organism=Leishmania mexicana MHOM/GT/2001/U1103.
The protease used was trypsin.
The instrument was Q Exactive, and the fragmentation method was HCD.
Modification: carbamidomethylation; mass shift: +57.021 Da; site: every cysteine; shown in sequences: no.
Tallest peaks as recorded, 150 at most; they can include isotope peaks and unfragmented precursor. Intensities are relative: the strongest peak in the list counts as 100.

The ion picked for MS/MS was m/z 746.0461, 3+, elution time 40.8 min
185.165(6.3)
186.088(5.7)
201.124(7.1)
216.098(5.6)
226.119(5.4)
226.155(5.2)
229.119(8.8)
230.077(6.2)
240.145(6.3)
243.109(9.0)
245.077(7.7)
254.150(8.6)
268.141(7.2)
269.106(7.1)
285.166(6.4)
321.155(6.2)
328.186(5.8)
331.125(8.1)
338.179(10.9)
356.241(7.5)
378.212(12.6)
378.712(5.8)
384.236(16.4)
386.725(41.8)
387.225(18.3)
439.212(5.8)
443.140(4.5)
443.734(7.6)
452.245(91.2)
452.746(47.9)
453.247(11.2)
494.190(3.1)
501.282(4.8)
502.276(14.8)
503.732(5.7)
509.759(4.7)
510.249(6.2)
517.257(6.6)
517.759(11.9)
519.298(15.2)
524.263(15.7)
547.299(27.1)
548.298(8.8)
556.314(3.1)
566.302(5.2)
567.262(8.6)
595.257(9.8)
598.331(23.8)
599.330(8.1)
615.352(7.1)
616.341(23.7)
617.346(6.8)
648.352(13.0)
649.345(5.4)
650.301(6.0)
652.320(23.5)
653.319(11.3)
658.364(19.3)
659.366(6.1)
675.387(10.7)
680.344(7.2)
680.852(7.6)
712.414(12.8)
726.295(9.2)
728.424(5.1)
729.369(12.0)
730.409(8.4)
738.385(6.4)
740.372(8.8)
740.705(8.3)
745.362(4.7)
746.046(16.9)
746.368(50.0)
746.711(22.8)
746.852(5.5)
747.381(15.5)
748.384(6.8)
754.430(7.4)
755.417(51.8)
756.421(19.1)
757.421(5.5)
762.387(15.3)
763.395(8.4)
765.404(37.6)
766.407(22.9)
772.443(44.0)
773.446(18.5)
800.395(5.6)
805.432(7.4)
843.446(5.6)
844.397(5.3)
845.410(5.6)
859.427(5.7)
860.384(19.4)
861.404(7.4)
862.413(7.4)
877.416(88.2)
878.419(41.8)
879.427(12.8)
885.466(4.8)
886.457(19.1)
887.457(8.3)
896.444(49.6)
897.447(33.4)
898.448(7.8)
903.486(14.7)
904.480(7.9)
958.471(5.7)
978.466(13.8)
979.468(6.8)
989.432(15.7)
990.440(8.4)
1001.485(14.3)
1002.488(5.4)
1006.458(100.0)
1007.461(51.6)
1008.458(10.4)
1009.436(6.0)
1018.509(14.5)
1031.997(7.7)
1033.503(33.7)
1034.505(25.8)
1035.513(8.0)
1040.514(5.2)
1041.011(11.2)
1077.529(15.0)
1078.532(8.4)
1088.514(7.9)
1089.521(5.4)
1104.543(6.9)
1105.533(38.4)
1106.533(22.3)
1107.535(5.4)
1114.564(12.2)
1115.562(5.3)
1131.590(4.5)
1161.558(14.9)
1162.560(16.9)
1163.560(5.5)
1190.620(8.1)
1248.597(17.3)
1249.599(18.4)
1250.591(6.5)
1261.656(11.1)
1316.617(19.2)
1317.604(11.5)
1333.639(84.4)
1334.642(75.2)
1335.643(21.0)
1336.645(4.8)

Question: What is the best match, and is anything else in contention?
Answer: RQVYTNDEVLDMPGVSTRR - 99%

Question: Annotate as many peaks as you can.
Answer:
| m/z | ion |
|---|---|
| 519.298 | y4 |
| 675.387 | y6 |
| 772.443 | y7 |
| 386.725 | y7²⁺ |
| 903.486 | y8 |
| 452.245 | y8²⁺ |
| 1018.509 | y9 |
| 509.759 | y9²⁺ |
| 1131.590 | y10 |
| 566.302 | y10²⁺ |
| 845.410 | y15²⁺ |
| 1040.514 | y18²⁺ |
| 285.166 | b2 |
| 384.236 | b3 |
| 547.299 | b4 |
| 648.352 | b5 |
| 762.387 | b6 |
| 877.416 | b7 |
| 439.212 | b7²⁺ |
| 1006.458 | b8 |
| 503.732 | b8²⁺ |
| 1105.533 | b9 |
| 1333.639 | b11 |
| 501.282 | y4-H2O |
| 502.276 | y4-NH3 |
| 658.364 | y6-NH3 |
| 754.430 | y7-H2O |
| 755.417 | y7-NH3 |
| 378.212 | y7-NH3²⁺ |
| 885.466 | y8-H2O |
| 886.457 | y8-NH3 |
| 443.734 | y8-NH3²⁺ |
| 1001.485 | y9-NH3 |
| 1114.564 | y10-NH3 |
| 1031.997 | y18-NH3²⁺ |
| 268.141 | b2-NH3 |
| 860.384 | b7-NH3 |
| 989.432 | b8-NH3 |
| 1088.514 | b9-NH3 |
| 1316.617 | b11-NH3 |
| 356.241 | a3 |
| 978.466 | a8 |
| 1077.529 | a9 |
| 740.372 | parent-NH3³⁺ |
| 746.046 | parent³⁺ |
| 201.124 | int. EV-CO |
| 216.098 | int. TN |
| 229.119 | int. EV |
| 230.077 | int. ND |
| 245.077 | int. DE |
| 254.150 | int. PGV |
| 328.186 | int. VLD |
| 331.125 | int. TND |
| 494.190 | int. YTND |
| 598.331 | int. PGVSTR |
| 378.712 | y7-NH3²⁺ iso1 |
| 387.225 | y7²⁺ iso1 |
| 452.746 | y8²⁺ iso1 |
| 453.247 | y8²⁺ iso2 |
| 548.298 | b4 iso1 |
| 599.330 | int. PGVSTR iso1 |
| 659.366 | y6-NH3 iso1 |
| 740.705 | parent-NH3³⁺ iso1 |
| 756.421 | y7-NH3 iso1 |
| 757.421 | y7-NH3 iso2 |
| 763.395 | b6 iso1 |
| 773.446 | y7 iso1 |
| 878.419 | b7 iso1 |
| 879.427 | b7 iso2 |
| 887.457 | y8-NH3 iso1 |
| 979.468 | a8 iso1 |
| 990.440 | b8-NH3 iso1 |
| 1002.488 | y9-NH3 iso1 |
| 1007.461 | b8 iso1 |
| 1008.458 | b8 iso2 |
| 1041.011 | y18²⁺ iso1 |
| 1078.532 | a9 iso1 |
| 1089.521 | b9-NH3 iso1 |
| 1106.533 | b9 iso1 |
| 1107.535 | b9 iso2 |
| 1115.562 | y10-NH3 iso1 |
| 1334.642 | b11 iso1 |
| 1335.643 | b11 iso2 |
| 1336.645 | b11 iso3 |
Likely interfering peptide: GGQSGAHMIQWYR/2 at m/z 745.85, with b3 243.109, y3 524.263, b7 595.257, y4 652.320, b8 726.295, y5 765.404, y6 896.444, y7 1033.503, y8 1104.543, y9 1161.558, y10 1248.597